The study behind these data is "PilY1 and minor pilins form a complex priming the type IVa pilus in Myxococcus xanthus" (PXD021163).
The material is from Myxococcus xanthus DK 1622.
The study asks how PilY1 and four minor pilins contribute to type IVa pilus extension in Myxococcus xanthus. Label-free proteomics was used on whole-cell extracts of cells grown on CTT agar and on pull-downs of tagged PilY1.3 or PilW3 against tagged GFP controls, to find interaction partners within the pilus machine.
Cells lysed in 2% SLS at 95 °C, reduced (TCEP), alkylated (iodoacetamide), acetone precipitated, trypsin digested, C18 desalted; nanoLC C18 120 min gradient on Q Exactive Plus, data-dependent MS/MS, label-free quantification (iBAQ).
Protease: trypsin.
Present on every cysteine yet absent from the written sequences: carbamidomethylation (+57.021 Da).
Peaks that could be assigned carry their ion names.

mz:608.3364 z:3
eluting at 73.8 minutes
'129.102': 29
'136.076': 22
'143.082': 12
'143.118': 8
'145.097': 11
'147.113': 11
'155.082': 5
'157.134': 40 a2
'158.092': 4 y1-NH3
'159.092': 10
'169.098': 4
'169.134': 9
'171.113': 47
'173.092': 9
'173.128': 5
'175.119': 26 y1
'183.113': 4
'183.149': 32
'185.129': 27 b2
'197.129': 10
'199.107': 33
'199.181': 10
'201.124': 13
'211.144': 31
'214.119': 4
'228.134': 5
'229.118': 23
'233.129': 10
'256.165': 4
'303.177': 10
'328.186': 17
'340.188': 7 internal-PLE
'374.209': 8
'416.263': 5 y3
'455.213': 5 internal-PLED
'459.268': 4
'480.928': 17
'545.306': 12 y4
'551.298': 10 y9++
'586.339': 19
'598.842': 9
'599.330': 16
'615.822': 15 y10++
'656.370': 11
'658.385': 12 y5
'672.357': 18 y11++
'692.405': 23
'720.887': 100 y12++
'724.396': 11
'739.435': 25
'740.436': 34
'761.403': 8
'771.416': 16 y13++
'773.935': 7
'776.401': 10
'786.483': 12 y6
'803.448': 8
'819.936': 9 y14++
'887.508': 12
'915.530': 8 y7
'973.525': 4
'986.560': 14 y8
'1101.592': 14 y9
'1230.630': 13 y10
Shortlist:
1. LAPTPLEDAEKLEQLR (confidence 99%)
Modified residues: none
Molecular formula: C80H135N21O27
Explained intensity: 37%
Bond coverage: 13 of 15
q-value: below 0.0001
Source protein: 3-deoxy-manno-octulosonate cytidylyltransferase (kdsB, Q1DDB3)
Location: 193-208
Organism: Myxococcus xanthus
Stretches of unproven order: L1-A2, Q14-L15